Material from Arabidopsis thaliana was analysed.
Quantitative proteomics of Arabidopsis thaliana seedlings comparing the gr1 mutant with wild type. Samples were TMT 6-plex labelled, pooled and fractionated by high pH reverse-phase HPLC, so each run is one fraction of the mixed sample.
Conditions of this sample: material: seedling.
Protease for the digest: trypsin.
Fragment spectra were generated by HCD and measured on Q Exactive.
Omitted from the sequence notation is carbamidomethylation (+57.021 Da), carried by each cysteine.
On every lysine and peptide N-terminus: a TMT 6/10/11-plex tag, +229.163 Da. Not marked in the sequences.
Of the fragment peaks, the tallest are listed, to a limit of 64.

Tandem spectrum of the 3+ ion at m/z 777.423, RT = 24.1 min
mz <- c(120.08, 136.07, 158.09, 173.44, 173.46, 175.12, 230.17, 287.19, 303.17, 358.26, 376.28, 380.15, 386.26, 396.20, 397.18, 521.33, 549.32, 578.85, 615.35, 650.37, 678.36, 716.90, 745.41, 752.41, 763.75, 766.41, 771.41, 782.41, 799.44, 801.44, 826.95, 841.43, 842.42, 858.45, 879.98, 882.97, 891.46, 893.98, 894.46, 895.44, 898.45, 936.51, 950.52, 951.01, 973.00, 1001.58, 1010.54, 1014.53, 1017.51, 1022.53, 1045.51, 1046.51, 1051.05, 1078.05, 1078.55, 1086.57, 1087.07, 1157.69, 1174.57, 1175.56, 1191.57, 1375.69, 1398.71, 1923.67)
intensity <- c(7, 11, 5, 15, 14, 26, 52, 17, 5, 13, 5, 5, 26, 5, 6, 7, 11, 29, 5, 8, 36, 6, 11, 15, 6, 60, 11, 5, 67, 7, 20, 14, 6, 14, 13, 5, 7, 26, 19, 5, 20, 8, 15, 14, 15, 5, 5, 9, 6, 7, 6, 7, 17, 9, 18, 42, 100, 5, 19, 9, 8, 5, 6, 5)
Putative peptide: GVYEYGFEKPSAIQQR
Conf.: confident
Other contenders: none in contention
Mods: only the fixed ones; Intensity explained: 63%; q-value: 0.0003; Precursor neutral mass: 2329.247 Da; Residues whose order the peaks leave open: P10-S11
Fragment matches:
120.08: F immonium
136.07: Y immonium
158.09: y1-NH3+
175.12: y1+
230.17: whole tag
287.19: b1+
303.17: y2+
358.26: a2+
386.26: b2+
521.33: a3+
549.32: b3+
578.85: y8++
615.35: y5+
650.37: a4+
678.36: b4+
716.90: y10++
745.41: y11++
766.41: b9++
771.41: p-H2O+++
782.41: y7-NH3+
799.44: y7+
826.95: y12++
841.43: b5+
858.45: b11++
882.97: y13-NH3++
891.46: y13++
893.98: b12++
898.45: b6+
950.52: b13++
973.00: y14++
1014.53: b14++
1022.53: y15++
1045.51: b7+
1046.51: b7+ iso1
1078.55: b15++
1174.57: b8+